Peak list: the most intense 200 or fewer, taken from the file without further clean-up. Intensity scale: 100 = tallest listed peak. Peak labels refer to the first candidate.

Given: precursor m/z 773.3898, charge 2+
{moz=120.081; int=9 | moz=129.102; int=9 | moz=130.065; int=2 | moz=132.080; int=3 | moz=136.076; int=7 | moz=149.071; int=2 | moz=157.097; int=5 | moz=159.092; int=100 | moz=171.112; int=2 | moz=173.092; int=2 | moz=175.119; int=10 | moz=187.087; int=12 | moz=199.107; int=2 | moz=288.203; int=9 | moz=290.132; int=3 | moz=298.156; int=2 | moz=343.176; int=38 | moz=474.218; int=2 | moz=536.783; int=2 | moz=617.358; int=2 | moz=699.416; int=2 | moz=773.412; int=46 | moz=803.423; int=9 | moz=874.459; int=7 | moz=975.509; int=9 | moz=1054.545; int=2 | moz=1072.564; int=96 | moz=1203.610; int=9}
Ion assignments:
y1 +R 175.119
y2 +I 288.203
y5 +LSE 617.358
y7 +GE 803.423
y8 +A 874.459
y9 +T 975.509
y10 +P 1072.564
y10²⁺ 536.783
y11 +M 1203.610
b2 +GV 157.097
b3 +W 343.176
b4 +M 474.218
y10-H2O 1054.545
a2 129.102
PT-CO internal 171.112
TA internal 173.092
PT internal 199.107
imm(W) 159.092
First choice: GVWMPTAGELSEIR
Estimated confidence: high
Other candidates: none close
Molecular formula: C68H108N18O21S; Monoisotopic mass: 1544.7657 Da; Precursor mass error: -0.4 ppm; Share of listed intensity explained: 78%; Backbone bonds with an ion: 9 of 13; From protein: Cysteine protease (MLI01_16170, A0A4Y4B7M9); Precursor neutral mass: 1544.765 Da

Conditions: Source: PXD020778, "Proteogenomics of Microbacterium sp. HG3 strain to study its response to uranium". Organism(s): Microbacterium sp. Experimental condition: strain: HG3. Proteolysis: trypsin. For these measurements the instrument was Q Exactive HF.